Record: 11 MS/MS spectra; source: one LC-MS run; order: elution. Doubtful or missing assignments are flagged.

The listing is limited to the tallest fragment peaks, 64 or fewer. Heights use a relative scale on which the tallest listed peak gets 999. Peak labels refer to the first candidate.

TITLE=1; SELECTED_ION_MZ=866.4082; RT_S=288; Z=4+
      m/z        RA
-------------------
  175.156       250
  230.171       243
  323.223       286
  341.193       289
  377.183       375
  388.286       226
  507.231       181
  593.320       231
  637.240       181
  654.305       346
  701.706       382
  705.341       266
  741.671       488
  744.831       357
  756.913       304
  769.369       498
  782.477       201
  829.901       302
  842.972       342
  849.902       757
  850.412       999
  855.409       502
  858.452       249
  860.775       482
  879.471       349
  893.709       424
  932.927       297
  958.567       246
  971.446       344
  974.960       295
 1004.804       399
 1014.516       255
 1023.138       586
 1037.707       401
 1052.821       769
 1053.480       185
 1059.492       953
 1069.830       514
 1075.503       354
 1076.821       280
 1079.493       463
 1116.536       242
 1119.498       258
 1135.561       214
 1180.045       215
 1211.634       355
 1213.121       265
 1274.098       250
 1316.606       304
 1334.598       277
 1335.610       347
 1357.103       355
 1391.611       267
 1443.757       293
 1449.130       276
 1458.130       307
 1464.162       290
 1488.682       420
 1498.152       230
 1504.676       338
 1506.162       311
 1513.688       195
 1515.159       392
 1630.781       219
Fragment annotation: none
Top candidate: unassigned
Observed mass: 3461.604 Da

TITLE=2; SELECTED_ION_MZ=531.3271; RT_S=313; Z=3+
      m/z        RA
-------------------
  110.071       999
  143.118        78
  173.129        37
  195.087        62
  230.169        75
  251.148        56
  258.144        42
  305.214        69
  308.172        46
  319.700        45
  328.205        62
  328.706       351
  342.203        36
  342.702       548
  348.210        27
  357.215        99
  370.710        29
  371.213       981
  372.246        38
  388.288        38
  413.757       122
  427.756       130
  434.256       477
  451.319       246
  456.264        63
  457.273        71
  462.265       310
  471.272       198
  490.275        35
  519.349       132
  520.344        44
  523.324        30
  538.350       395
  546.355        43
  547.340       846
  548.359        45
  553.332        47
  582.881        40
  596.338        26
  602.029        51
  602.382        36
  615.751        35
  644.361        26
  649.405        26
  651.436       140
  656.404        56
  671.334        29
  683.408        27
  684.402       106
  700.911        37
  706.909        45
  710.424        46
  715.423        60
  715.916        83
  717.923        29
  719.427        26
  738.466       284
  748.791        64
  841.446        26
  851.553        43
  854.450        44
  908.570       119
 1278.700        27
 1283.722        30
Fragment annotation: 110.071 -> immonium H, 371.213 -> b4^2, 547.340 -> b2, 342.702 -> b3^2, 434.256 -> b1, 538.350 -> y2, 462.265 -> b6-H2O^2, 738.466 -> y4, 451.319 -> y1, 471.272 -> b6^2, 651.436 -> y3, 519.349 -> a2, 427.756 -> b5^2, 908.570 -> y6, 684.402 -> b3, 305.214 -> intact tag, 195.087 -> int HG, 251.148 -> int IH, 656.404 -> a3, 308.172 -> int IHG, 520.344 -> y2-H2O, 851.553 -> y5, 258.144 -> int GLS, 523.324 -> y7^2
Top candidate: [+304.2071]-EIHGLSLSK[+304.2071]
Conf.: almost certain, 99%
Other contenders: none in contention
PTMs: a TMTpro tag on the N-terminus and a TMTpro tag on K9
Mass error: +0.3 ppm
Bond coverage: 8 of 8
Observed mass: 1590.959 Da

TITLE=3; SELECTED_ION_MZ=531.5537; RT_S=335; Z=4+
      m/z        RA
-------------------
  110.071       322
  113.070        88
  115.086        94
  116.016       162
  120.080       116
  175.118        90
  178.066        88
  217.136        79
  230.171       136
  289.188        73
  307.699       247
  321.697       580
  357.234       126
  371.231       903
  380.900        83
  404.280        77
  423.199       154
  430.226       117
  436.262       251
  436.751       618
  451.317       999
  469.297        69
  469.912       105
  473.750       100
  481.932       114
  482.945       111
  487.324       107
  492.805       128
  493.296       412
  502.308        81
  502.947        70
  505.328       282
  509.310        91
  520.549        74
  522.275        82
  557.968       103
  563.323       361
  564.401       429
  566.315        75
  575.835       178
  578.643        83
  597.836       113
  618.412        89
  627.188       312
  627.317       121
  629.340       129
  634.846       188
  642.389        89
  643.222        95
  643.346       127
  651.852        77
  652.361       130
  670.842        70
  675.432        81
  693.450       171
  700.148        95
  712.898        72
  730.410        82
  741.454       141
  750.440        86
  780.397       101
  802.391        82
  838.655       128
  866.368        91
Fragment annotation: 451.317 -> y1, 371.231 -> b4^2, 436.751 -> b5^2, 321.697 -> b3^2, 564.401 -> y2, 493.296 -> b6^2, 110.071 -> immonium H, 505.328 -> b2, 693.450 -> y3, 741.454 -> b4, 780.397 -> b10^2, 642.389 -> b3, 675.432 -> y3-H2O, 404.280 -> b1
Top candidate: [+304.2071]-VTHVMIRC[+57.0215]Q[+0.9840]ELK[+304.2071]
Conf.: highly likely, 90%
Other contenders: none in contention
PTMs: a TMTpro tag on the N-terminus, carbamidomethylation on C8, deamidation on Q9 and a TMTpro tag on K12
Mass error: -1.5 ppm
Bond coverage: 9 of 11
From protein: Tyrosine-protein phosphatase non-receptor type 11 (PTPN11, Q06124)
Organism: Homo sapiens
Observed mass: 2122.186 Da

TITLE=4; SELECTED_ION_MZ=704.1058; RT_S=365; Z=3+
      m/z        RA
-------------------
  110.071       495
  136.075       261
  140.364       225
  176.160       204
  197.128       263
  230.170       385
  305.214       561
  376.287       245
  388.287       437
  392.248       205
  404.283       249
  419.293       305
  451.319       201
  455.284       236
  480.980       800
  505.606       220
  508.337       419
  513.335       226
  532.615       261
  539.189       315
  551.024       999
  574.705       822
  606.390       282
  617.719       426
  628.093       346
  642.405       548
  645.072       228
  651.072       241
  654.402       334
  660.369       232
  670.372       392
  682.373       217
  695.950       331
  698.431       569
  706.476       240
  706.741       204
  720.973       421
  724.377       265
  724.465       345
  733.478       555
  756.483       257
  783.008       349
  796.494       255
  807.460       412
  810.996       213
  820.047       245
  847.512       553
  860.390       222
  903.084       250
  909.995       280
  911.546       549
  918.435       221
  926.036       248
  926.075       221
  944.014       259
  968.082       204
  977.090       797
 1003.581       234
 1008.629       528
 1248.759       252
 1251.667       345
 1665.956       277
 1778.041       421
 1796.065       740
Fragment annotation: 698.431 -> precursor-NH3^3, 305.214 -> intact tag, 1008.629 -> b4, 720.973 -> b5^2, 670.372 -> y6, 455.284 -> b3^2, 926.075 -> b9^2
Top candidate: [+304.2071]-K[+304.2071]GDVK[+304.2071]PLAEQI
Conf.: about even, 45%
Other contenders: none in contention
Observed mass: 2109.296 Da

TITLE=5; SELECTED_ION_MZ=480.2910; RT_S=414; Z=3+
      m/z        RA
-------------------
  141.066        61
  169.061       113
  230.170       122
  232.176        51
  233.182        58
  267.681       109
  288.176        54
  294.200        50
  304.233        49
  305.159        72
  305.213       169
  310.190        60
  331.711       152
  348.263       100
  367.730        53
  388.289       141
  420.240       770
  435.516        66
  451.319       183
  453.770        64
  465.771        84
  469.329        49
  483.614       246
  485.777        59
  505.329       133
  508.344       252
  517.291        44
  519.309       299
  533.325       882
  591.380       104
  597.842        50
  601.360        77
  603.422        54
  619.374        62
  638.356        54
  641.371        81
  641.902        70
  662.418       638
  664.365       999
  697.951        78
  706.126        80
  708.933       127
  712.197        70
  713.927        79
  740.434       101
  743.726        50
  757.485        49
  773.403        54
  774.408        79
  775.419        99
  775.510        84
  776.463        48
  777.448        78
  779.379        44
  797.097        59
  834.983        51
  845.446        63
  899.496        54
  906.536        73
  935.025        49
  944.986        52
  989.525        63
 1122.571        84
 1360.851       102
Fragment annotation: 664.365 -> b3, 533.325 -> b2, 420.240 -> b1, 662.418 -> y4, 508.344 -> y2, 451.319 -> y1, 305.213 -> intact tag, 331.711 -> y4^2, 505.329 -> a2, 591.380 -> y3, 777.448 -> b4, 906.536 -> y6, 453.770 -> y6^2, 141.066 -> int T[-18.0106]G, 757.485 -> y5-H2O
Top candidate: [+304.2071]-DIMLAT[-18.0106]GK[+304.2071]
Conf.: highly likely, 90%
Other contenders: none in contention
PTMs: a TMTpro tag on the N-terminus, dehydration on T6 and a TMTpro tag on K8
Mass error: +0.1 ppm
Bond coverage: 7 of 7
From protein: Fatty acid synthase (FASN, P49327)
Organism: Homo sapiens
Observed mass: 1437.851 Da

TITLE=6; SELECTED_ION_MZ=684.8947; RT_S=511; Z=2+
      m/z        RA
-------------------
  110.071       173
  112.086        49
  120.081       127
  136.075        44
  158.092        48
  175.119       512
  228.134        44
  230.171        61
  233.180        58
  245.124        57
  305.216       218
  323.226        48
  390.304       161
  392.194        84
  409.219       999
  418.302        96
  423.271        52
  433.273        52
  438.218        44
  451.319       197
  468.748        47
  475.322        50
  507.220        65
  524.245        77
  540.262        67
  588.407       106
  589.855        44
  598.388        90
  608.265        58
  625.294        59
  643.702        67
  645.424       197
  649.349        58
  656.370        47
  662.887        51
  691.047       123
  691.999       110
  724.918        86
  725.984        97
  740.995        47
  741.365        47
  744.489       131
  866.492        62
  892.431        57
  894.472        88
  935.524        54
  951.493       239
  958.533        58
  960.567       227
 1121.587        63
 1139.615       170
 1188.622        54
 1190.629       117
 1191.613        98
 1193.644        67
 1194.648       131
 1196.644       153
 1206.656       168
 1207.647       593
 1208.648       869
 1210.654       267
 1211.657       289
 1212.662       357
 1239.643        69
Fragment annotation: 409.219 -> y3, 175.119 -> y1, 951.493 -> y9, 960.567 -> b7, 305.216 -> intact tag, 645.424 -> b4, 390.304 -> a1, 744.489 -> b5, 1194.648 -> b9, 120.081 -> immonium F, 588.407 -> b3, 418.302 -> b1, 894.472 -> y8, 392.194 -> y3-NH3, 524.245 -> y4, 507.220 -> y4-NH3, 625.294 -> y5, 608.265 -> y5-NH3, 245.124 -> y2-NH3, 475.322 -> b2, 112.086 -> immonium R-NH3, 158.092 -> y1-NH3, 228.134 -> int GLG
Top candidate: [+304.2071]-LGLGVTDFSR
Conf.: almost certain, 99%
Other contenders: none in contention
PTMs: a TMTpro tag on the N-terminus
Mass error: +1.1 ppm
Bond coverage: 8 of 9
From protein: Myosin-14 (MYH14, Q7Z406)
Organism: Homo sapiens
Observed mass: 1367.775 Da

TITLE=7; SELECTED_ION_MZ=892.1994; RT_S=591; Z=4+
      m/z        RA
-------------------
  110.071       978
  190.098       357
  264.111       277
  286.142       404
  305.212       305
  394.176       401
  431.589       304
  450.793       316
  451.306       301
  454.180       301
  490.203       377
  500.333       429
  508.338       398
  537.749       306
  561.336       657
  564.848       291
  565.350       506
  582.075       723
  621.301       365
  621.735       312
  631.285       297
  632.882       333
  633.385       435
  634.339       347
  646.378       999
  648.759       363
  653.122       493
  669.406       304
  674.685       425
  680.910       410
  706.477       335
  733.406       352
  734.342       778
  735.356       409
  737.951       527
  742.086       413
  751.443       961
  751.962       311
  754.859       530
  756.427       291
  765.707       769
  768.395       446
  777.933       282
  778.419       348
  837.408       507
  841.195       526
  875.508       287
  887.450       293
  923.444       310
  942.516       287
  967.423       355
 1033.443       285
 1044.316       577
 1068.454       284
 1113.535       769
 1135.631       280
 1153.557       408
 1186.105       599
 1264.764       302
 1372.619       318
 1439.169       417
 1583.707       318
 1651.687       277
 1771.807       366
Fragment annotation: 646.378 -> b5^2, 110.071 -> immonium H, 751.443 -> b7^2, 734.342 -> y12^2, 837.408 -> y6, 500.333 -> b3^2, 621.301 -> y10^2, 967.423 -> y16^2, 450.793 -> b2^2, 305.212 -> intact tag, 631.285 -> int PEN[-17.0265]GHI, 564.848 -> b4^2
Top candidate: [+304.2071]-YK[+304.2071]VEYPIMYSTDPEN[-17.0265]GHIFNC[+57.0215]IQR
Conf.: less likely, 35%
Other contenders: none in contention
Observed mass: 3564.768 Da

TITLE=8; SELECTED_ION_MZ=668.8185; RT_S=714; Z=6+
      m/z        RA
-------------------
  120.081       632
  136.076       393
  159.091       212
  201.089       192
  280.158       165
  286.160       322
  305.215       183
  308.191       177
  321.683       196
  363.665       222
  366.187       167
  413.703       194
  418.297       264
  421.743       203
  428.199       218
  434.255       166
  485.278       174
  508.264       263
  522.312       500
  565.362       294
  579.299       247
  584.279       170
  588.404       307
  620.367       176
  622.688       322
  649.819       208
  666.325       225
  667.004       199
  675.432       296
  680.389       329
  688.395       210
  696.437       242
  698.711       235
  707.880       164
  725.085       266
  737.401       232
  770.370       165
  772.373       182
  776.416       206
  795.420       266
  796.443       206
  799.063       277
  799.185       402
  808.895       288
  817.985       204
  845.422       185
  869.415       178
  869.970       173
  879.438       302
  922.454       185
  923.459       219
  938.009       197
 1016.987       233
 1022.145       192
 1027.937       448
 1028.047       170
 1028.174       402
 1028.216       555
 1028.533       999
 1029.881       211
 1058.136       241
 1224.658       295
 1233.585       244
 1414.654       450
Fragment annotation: 136.076 -> immonium Y, 680.389 -> y3, 286.160 -> b2^2, 565.362 -> y2, 808.895 -> b11^2, 666.325 -> b9^2, 159.091 -> immonium W, 421.743 -> b5^2, 321.683 -> b3^2, 305.215 -> intact tag, 434.255 -> b1, 770.370 -> y12^2
Top candidate: [+304.2071]-EHAVTMPC[+57.0215]TWVMAC[+57.0215]AYAPSGC[+57.0215]AIAC[+57.0215]GGLDNK[+304.2071] picked at isotope +1
Conf.: more likely than not, 70%
Other contenders: none in contention
Observed mass: 4006.867 Da (M+1 peak)

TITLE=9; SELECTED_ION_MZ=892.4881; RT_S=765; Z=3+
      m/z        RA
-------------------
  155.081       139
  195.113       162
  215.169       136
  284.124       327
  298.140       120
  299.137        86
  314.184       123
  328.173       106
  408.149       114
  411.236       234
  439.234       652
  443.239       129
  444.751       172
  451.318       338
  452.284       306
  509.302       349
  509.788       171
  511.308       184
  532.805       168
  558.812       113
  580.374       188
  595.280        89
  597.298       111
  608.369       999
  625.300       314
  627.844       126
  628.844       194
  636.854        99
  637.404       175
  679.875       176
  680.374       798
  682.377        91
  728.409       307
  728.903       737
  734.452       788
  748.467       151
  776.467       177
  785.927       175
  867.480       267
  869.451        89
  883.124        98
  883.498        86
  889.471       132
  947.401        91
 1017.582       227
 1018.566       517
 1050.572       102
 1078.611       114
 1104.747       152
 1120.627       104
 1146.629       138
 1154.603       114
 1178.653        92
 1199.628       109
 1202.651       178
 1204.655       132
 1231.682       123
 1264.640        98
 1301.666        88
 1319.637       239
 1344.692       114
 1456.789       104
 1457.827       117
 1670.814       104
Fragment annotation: 608.369 -> b3, 680.374 -> y9^2 isotope, 734.452 -> y3, 439.234 -> int PPPF, 509.302 -> b2, 451.318 -> y1, 284.124 -> int PGE, 625.300 -> int PPFPGE, 728.409 -> y10^2, 452.284 -> b1, 1017.582 -> y6, 580.374 -> a3, 1202.651 -> b9-NH3, 776.467 -> b5, 679.875 -> y9^2, 637.404 -> y2, 748.467 -> a5, 1146.629 -> y7-H2O, 298.140 -> int PAE, 869.451 -> b14-NH3^2
Top candidate: [+304.2071]-FGVPAEGRTPPPFPGEPWK[+304.2071] picked at isotope +1
Conf.: highly likely, 90%
Other contenders: none in contention
PTMs: a TMTpro tag on the N-terminus and a TMTpro tag on K19
Bond coverage: 10 of 18
From protein: Heat shock protein beta-8 (HSPB8, Q9UJY1)
Organism: Homo sapiens
Observed mass: 2674.442 Da (M+1 peak)

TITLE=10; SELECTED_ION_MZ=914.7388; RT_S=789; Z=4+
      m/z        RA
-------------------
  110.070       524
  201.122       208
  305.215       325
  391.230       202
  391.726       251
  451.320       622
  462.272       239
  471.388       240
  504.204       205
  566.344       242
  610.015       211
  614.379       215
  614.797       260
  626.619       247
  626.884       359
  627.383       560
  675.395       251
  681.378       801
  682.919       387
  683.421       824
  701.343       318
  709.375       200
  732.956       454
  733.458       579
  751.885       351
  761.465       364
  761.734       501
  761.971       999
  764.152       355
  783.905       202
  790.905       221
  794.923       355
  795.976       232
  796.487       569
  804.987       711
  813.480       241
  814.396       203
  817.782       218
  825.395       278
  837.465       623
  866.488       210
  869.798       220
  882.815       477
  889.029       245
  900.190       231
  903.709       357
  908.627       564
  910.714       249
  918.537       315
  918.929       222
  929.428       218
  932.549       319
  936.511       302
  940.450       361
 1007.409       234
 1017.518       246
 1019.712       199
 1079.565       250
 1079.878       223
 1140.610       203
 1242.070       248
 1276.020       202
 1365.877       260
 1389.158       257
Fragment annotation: 761.971 -> b8^2 isotope, 683.421 -> b6^2, 681.378 -> y3, 804.987 -> b9^2, 837.465 -> y5, 451.320 -> y1, 733.458 -> b7^2 isotope, 796.487 -> b9-NH3^2, 627.383 -> b5^2 isotope, 732.956 -> b7^2, 761.465 -> b8^2, 626.884 -> b5^2, 305.215 -> intact tag, 932.549 -> b12^2, 889.029 -> b11^2, 566.344 -> y2, 795.976 -> b9-H2O^2
Top candidate: [+304.2071]-C[+57.0215]K[+304.2071]LELLVGSPASC[+57.0215]M[+15.9949]ELELYGVDDK[+304.2071] picked at isotope +1
Conf.: highly likely, 90%
Other contenders: none in contention
PTMs: a TMTpro tag on the N-terminus, carbamidomethylation on C1, a TMTpro tag on K2, carbamidomethylation on C13, oxidation on M14 and a TMTpro tag on K24
Bond coverage: 11 of 23
From protein: Tubulin-folding cofactor B (TBCB, Q99426)
Organism: Homo sapiens
Observed mass: 3654.926 Da (M+1 peak)

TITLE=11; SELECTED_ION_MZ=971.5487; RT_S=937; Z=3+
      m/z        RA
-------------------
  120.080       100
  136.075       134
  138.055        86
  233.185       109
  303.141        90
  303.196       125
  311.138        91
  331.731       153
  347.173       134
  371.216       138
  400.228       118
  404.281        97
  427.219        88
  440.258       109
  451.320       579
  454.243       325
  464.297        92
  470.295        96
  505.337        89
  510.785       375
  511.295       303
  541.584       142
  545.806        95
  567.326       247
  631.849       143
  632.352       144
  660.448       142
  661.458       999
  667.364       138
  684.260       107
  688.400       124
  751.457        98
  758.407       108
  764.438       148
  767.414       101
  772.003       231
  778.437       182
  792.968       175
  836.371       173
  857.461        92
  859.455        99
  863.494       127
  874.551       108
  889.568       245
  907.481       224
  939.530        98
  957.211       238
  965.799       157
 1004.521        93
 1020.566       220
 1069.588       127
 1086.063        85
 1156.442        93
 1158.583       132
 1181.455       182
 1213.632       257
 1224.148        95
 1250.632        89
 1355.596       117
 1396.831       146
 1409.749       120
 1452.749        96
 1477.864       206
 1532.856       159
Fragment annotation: 661.458 -> y3, 451.320 -> y1, 889.568 -> y5, 907.481 -> b6, 1020.566 -> b7, 778.437 -> b5, 136.075 -> immonium Y, 120.080 -> immonium F
Top candidate: [+304.2071]-PGTAFELLEAQAATGYVIDPIK[+304.2071]
Conf.: highly likely, 90%
Other contenders: none in contention
PTMs: a TMTpro tag on the N-terminus and a TMTpro tag on K22
Mass error: +1.7 ppm
Bond coverage: 6 of 21
From protein: Plectin (PLEC, Q15149)
Organism: Homo sapiens
Observed mass: 2911.624 Da

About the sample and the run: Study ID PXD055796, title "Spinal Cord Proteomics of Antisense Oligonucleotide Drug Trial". The origin of the sample is Homo sapiens. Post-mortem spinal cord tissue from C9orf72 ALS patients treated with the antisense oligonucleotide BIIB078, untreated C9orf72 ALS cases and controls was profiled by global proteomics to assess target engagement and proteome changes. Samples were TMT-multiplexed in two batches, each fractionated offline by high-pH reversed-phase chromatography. Sample conditions: run type: fraction series; material: spinal cord tissue; extract: high-pH reversed-phase peptide fraction; fraction: 06. enzyme=trypsin. Note that the data were acquired on Orbitrap Astral with HCD fragmentation.